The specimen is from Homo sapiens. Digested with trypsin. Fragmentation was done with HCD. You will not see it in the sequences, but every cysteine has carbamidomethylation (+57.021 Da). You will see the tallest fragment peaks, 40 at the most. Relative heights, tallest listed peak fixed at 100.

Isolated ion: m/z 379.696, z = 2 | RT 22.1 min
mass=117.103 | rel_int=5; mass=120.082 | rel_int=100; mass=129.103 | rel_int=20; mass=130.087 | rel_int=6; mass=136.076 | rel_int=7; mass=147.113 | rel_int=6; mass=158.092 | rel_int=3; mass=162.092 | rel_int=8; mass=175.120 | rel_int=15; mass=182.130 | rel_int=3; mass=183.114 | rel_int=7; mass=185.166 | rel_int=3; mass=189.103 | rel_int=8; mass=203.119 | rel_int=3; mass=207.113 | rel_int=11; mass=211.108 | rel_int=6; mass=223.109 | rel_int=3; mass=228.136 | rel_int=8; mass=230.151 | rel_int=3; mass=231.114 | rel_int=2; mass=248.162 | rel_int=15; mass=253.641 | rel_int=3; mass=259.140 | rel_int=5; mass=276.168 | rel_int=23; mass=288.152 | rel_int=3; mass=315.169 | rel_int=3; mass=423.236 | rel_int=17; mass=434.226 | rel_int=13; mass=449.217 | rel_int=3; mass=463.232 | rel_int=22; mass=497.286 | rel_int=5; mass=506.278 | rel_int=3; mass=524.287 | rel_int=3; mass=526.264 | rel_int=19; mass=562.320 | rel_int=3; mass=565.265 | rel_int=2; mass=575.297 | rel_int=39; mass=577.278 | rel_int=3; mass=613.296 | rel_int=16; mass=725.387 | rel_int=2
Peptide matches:
1. FSTFTR - fairly high, 95%
Theoretical neutral mass: 757.3759 Da
Intensity explained: 43%
Bonds covered: 4 of 5
Species: Homo sapiens
Precursor neutral mass: 757.377 Da
Order not fixed by the main ion series: F1-S2
Assigned peaks: imm F at 120.08; y1-NH3 at 158.09; y1 at 175.12; a2 at 207.11; y4-H2O++ at 253.64; y2-NH3 at 259.14; y2 at 276.17; y3 at 423.24; y4-H2O at 506.28; y4 at 524.29